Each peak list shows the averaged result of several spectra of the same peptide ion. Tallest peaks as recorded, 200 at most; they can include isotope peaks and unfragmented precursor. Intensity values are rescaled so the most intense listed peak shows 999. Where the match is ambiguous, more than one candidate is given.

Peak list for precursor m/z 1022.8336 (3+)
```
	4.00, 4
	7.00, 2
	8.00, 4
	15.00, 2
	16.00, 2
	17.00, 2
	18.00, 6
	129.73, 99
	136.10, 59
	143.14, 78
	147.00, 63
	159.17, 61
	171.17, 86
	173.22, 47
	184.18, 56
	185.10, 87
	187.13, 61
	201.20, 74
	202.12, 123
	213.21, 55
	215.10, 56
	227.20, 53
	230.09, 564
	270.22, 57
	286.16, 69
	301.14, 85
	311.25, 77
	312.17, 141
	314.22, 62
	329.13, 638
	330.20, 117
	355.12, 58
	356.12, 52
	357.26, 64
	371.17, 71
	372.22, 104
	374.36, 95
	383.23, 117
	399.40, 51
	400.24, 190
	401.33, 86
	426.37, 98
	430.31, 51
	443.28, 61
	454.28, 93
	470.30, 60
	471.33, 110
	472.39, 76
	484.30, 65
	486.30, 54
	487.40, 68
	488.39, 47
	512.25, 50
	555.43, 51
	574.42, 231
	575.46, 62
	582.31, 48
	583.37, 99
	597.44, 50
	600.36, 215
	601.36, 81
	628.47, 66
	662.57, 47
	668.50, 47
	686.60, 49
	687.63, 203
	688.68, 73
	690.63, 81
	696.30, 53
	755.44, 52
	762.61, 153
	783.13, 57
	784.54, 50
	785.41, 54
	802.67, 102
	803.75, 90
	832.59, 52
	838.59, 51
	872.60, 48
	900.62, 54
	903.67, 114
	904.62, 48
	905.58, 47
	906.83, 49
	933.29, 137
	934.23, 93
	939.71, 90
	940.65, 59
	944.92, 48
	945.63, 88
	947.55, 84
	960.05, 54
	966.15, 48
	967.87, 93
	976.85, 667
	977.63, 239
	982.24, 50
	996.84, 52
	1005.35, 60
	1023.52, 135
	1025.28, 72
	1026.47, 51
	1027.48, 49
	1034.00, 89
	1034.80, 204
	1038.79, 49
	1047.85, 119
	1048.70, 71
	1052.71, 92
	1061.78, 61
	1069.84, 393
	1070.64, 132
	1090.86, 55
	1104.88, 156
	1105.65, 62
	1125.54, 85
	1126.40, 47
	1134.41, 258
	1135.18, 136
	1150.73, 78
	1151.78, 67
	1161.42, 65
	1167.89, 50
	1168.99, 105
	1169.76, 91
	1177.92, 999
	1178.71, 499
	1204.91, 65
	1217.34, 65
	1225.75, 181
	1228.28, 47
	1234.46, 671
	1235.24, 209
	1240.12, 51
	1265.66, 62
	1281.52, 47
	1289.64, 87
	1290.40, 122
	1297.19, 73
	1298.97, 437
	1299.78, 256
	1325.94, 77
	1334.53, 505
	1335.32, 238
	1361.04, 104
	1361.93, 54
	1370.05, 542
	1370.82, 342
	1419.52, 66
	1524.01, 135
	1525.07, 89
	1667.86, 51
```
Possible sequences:
1) NDVAAEISEADSPEDSLRDIHDISLNLK (confidence 99%)
Mods: none; Formula: C128H208N36O51; Matched intensity: 51%; Bonds covered: 20 of 27
What each peak is: 202.12 [a2], 213.21 [b2-17], 230.09 [b2], 311.25 [b3-18], 312.17 [b3-17], 329.13 [b3], 372.22 [a4], 374.36 [y3], 383.23 [b4-17], 400.24 [b4], 443.28 [a5], 454.28 [b5-17], 471.33 [b5], 487.40 [y4], 574.42 [y5], 575.46 [y5 iso1], 582.31 [b6-18], 583.37 [b6-17], 600.36 [b6], 601.36 [b6 iso1], 687.63 [y6], 688.68 [y6 iso1], 762.61 [y13^2+], 784.54 [y7-18], 802.67 [y7], 872.60 [b17^2+], 933.29 [y16^2+], 939.71 [y8], 940.65 [y8 iso1], 976.85 [y17^2+], 1034.00 [y18^2+], 1052.71 [y9], 1069.84 [y19^2+], 1134.41 [y20^2+], 1177.92 [y21^2+], 1234.46 [y22^2+], 1298.97 [y23^2+], 1334.53 [y24^2+], 1370.05 [y25^2+], 1419.52 [y26^2+], 1524.01 [y13], 1525.07 [y13 iso1]

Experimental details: Sample from Zea mays. Note that fragmentation was by HCD. Fragment tolerance: 0.5 m/z.